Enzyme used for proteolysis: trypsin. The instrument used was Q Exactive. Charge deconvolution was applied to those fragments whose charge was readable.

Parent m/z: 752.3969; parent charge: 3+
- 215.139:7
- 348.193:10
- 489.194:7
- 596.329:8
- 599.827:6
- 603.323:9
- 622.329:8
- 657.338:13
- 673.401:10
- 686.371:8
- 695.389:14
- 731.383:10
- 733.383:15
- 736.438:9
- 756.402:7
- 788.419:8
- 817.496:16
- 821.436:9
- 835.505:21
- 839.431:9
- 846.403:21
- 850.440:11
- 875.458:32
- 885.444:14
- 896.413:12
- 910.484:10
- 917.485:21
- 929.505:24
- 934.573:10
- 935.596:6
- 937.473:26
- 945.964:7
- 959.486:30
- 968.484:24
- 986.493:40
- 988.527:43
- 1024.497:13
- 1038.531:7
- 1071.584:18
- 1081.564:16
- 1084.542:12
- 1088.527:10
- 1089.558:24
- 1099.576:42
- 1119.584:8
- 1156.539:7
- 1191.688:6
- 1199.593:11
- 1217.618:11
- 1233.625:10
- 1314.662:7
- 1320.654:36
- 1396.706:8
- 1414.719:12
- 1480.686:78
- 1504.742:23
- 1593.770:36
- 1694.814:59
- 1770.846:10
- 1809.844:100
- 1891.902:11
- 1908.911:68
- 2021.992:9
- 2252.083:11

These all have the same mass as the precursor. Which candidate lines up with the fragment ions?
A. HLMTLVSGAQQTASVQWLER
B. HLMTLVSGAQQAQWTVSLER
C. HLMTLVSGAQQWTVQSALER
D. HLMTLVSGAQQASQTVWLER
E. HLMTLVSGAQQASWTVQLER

Choose A, HLMTLVSGAQQTASVQWLER. Ion types: b and y; matched: 12 for A, 8 for B, 8 for C, 9 for D and 8 for E.

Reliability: 90%
Matched peaks: b6++ (348.193), b5 (596.329), y4 (603.323), b6 (695.389), y5 (731.383), b8-H2O (821.436), b8 (839.431), b9 (910.484), y7 (917.485), y8 (988.527), b10 (1038.531), y9 (1089.558), y10 (1217.618), b13-H2O (1320.654)